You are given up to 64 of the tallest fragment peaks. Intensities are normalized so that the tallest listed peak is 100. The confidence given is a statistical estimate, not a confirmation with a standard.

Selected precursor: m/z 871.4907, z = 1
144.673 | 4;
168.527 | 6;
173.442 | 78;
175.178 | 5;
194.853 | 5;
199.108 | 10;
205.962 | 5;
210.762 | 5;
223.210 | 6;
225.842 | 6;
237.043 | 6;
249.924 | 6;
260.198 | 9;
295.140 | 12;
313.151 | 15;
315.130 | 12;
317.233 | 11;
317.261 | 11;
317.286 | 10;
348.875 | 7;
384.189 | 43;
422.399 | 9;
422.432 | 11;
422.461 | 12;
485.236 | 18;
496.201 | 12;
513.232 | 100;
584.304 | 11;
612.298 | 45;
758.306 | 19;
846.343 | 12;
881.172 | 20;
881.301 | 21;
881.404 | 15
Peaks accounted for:
- 260.198: y2
- 199.108: b2
- 313.151: b3
- 384.189: b4
- 513.232: b5
- 612.298: b6
- 496.201: b5-NH3
- 485.236: a5
- 584.304: a6
- 315.130: internal NAE
Best hit: PTNAEVLK
Confidence: 0.98
Other contenders: none close
PTMs: none; Theoretical neutral mass: 870.4811 Da; Mass error: +2.7 ppm; Cleavages seen: 5 of 7; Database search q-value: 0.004; Stretches of unproven order: P1-T2, L7-K8

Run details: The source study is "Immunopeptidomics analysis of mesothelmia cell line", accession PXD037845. The origin of the sample is Homo sapiens. HLA class I immunopeptidome of a patient-derived epithelioid mesothelioma cell line, explored to find candidate tumor antigens (cancer testis antigens, endogenous retrovirus-derived and modified peptides) for vaccines. HLA-I peptides were immunoprecipitated from one cell line and fractionated into 10 pooled RP-HPLC fractions, each analysed by LC-MS/MS. Was there a digestion step? No, the peptides were measured without protease treatment. The experiment used Orbitrap Fusion as its mass spectrometer.